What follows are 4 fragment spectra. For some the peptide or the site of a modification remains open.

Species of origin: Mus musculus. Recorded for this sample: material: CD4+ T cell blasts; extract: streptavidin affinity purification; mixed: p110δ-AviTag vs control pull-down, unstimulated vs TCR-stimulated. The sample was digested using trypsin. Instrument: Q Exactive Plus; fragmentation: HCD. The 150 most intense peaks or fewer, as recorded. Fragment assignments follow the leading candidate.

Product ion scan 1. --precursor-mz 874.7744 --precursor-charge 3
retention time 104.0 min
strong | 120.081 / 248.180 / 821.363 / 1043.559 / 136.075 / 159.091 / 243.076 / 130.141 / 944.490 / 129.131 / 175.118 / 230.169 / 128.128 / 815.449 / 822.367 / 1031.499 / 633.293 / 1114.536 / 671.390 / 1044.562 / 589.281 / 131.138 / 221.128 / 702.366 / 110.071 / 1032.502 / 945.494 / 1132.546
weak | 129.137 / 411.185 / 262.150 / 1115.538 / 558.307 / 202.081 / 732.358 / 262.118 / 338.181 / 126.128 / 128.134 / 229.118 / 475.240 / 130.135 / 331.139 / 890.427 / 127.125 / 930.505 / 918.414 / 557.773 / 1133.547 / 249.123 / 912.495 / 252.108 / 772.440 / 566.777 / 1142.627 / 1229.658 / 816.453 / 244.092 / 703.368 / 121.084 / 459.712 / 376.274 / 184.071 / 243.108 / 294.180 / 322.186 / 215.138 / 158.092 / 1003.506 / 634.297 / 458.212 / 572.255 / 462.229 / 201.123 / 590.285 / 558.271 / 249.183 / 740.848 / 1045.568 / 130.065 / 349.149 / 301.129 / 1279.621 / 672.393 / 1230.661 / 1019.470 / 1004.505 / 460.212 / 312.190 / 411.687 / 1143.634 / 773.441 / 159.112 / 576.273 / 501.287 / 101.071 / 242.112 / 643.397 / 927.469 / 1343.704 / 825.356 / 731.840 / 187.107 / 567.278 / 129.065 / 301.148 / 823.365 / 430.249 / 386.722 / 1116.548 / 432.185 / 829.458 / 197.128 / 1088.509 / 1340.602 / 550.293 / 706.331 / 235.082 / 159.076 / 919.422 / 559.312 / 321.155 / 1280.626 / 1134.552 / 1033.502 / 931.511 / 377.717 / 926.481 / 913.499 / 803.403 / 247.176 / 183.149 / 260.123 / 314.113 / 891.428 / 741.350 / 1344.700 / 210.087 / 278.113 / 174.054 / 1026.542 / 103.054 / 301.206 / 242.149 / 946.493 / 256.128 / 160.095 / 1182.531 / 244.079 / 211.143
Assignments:
mz,ion
175.118,y1 +R
338.181,y2 +Y
475.240,y3 +H
589.281,y4 +N
702.366,y5 +I
815.449,y6 +L
944.490,y7 +E
1043.559,y8 +V
1142.627,y9 +V
1229.658,y10 +S
1343.704,y11 +N
821.363,b5
918.414,b6 +P
1031.499,b7 +L
1132.546,b8 +T
1279.621,b9 +F
158.092,y1-17
321.155,y2-17
458.212,y3-17
572.255,y4-17
926.481,y7-18
927.469,y7-17
1026.542,y8-17
1114.536,b8-18
1003.506,a7
159.112,internal-SV-28
183.149,internal-PL-28
184.071,internal-NS-18
187.107,internal-SV
197.128,internal-LT-18
201.123,internal-VE-28
202.081,internal-NS
211.143,internal-PL
215.138,internal-LT
221.128,internal-TF-28
229.118,internal-VE
249.123,internal-TF
252.108,internal-NH
262.118,internal-FN
294.180,internal-PLT-18
301.129,internal-HY
301.148,internal-NSV
312.190,internal-PLT
331.139,internal-FNS-18
349.149,internal-FNS
110.071,immonium H
120.081,immonium F
136.075,immonium Y
230.169,cleaved tag
126.128,reporter ion
127.125,reporter ion
128.128,reporter ion
128.134,reporter ion
129.131,reporter ion
129.137,reporter ion
130.135,reporter ion
130.141,reporter ion
131.138,reporter ion
121.084,immonium F isotope
590.285,y4 isotope
703.368,y5 isotope
816.453,y6 isotope
822.367,b5 isotope
823.365,b5 2nd isotope
919.422,b6 isotope
945.494,y7 isotope
946.493,y7 2nd isotope
1004.505,a7 isotope
1032.502,b7 isotope
1033.502,b7 2nd isotope
1044.562,y8 isotope
1045.568,y8 2nd isotope
1115.538,b8-18 isotope
1116.548,b8-18 2nd isotope
1133.547,b8 isotope
1134.552,b8 2nd isotope
1143.634,y9 isotope
1230.661,y10 isotope
1280.626,b9 isotope
1344.700,y11 isotope
Top hit: [+229.1629]-YGFSDPLTFNSVVELINHYR and a sodium ion in place of a proton (+21.982 Da), position not fixed by the fragments 0.90
Precursor neutral mass: 2621.301 Da

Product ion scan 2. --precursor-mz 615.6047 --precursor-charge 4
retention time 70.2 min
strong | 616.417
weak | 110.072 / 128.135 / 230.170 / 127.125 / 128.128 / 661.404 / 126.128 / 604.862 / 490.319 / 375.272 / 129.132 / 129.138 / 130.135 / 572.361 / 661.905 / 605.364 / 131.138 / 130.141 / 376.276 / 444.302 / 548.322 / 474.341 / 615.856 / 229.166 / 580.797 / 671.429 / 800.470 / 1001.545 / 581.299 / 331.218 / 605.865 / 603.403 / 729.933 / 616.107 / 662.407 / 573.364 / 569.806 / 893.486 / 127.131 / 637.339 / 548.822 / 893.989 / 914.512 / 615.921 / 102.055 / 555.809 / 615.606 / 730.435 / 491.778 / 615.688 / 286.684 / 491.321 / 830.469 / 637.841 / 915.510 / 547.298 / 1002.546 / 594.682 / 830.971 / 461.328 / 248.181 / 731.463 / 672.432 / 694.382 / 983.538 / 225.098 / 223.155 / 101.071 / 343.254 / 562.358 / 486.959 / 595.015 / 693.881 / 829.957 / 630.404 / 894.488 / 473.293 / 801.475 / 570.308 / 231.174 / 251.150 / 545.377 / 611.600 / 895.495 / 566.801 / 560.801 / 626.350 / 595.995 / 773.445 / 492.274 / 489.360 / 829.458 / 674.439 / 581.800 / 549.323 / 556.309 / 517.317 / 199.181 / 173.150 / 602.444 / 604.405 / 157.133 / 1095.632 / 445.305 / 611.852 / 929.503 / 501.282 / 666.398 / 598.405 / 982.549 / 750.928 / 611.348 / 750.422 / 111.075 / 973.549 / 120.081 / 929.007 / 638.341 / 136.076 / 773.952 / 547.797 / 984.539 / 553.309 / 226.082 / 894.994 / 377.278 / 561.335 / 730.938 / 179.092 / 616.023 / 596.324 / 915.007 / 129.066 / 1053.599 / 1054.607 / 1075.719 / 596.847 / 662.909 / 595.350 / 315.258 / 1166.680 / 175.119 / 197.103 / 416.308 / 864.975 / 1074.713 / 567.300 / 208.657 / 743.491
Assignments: no assignments
Top hit: none found
Precursor neutral mass: 2458.390 Da

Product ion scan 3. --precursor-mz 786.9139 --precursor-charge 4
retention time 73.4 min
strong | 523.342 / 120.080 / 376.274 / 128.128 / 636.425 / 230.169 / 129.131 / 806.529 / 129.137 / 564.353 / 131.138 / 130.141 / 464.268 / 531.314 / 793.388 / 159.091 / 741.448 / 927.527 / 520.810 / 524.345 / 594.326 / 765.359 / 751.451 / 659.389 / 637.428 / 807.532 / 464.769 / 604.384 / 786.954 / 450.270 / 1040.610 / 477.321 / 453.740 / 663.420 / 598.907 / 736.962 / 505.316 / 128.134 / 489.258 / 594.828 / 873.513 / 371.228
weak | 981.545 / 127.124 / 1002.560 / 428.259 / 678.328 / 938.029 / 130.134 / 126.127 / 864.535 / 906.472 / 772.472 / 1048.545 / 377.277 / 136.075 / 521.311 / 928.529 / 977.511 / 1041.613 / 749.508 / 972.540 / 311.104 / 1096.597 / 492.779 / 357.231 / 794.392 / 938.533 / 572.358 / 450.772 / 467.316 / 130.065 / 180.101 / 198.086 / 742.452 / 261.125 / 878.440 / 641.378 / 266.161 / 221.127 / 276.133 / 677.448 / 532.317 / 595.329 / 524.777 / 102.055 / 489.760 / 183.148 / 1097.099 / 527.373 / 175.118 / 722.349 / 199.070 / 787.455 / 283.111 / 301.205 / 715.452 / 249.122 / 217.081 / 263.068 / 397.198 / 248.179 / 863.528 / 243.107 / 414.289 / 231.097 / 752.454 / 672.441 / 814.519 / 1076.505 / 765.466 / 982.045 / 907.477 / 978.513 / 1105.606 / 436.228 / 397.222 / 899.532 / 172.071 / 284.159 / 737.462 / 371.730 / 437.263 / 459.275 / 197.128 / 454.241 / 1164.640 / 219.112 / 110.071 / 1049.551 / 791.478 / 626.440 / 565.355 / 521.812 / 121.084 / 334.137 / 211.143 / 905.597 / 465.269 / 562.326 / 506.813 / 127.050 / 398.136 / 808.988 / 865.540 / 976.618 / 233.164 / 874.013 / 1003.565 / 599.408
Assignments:
mz,ion
376.274,y1 +K[+229.1629]
523.342,y2 +F
636.425,y3 +I
749.508,y4 +I
806.529,y5 +G
905.597,y6 +V
531.314,b2 +[+229.1629]-MK[+42.0106]
266.161,b2^2+
741.448,b4 +PL
371.228,b4^2+
927.527,b5 +W
464.268,b5^2+
1040.610,b6 +I
520.810,b6^2+
594.326,b7^2+ +M[+15.9949]
899.532,a5
172.071,internal-GN
183.148,internal-PL-28
199.070,internal-SE-18
211.143,internal-PL
217.081,internal-SE
243.107,internal-AGN
261.125,internal-IM[+15.9949]
283.111,internal-M[+15.9949]Y-28
311.104,internal-M[+15.9949]Y
397.222,internal-PLW
398.136,internal-M[+15.9949]YS
102.055,immonium E
120.080,immonium F
136.075,immonium Y
159.091,immonium W
230.169,cleaved tag
126.127,reporter ion
127.124,reporter ion
128.128,reporter ion
128.134,reporter ion
129.131,reporter ion
129.137,reporter ion
130.134,reporter ion
130.141,reporter ion
131.138,reporter ion
121.084,immonium F isotope
371.730,b4^2+ isotope
377.277,y1 isotope
464.769,b5^2+ isotope
465.269,b5^2+ 2nd isotope
521.311,b6^2+ isotope
521.812,b6^2+ 2nd isotope
524.345,y2 isotope
532.317,b2 isotope
594.828,b7^2+ isotope
595.329,b7^2+ 2nd isotope
637.428,y3 isotope
742.452,b4 isotope
807.532,y5 isotope
928.529,b5 isotope
1041.613,b6 isotope
Top hit: [+229.1629]-MK[+42.0106]PLWIM[+15.9949]YSSEEAGSAGNVGIIFK[+229.1629] 0.40
Precursor neutral mass: 3143.626 Da

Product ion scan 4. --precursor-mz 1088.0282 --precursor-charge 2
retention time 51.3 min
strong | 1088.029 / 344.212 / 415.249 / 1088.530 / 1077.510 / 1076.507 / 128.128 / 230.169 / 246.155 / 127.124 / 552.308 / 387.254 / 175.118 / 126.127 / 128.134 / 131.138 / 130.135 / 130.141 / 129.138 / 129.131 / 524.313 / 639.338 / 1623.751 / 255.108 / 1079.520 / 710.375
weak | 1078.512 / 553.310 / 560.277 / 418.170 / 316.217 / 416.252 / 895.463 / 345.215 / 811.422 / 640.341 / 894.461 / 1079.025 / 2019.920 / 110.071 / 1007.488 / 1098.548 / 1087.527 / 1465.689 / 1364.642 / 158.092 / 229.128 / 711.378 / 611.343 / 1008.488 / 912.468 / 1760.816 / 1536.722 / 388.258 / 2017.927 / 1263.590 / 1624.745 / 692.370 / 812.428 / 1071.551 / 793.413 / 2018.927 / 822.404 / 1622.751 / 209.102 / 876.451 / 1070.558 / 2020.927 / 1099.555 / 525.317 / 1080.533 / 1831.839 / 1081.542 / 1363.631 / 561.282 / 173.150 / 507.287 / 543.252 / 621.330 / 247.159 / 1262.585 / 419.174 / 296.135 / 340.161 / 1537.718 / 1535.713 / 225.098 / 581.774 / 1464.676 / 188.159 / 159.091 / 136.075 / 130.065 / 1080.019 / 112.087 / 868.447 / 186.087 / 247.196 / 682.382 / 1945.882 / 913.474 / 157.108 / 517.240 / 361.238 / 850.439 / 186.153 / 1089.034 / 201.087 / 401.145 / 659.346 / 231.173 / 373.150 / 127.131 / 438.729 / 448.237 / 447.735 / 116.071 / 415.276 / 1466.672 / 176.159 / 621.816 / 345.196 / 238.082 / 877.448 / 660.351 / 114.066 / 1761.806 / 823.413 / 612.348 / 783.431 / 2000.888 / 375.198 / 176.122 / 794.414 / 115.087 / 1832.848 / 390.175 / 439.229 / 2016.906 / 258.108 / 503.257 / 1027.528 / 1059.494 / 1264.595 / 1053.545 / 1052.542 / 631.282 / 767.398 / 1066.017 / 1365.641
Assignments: no assignments
Top hit: none found
Precursor neutral mass: 2174.042 Da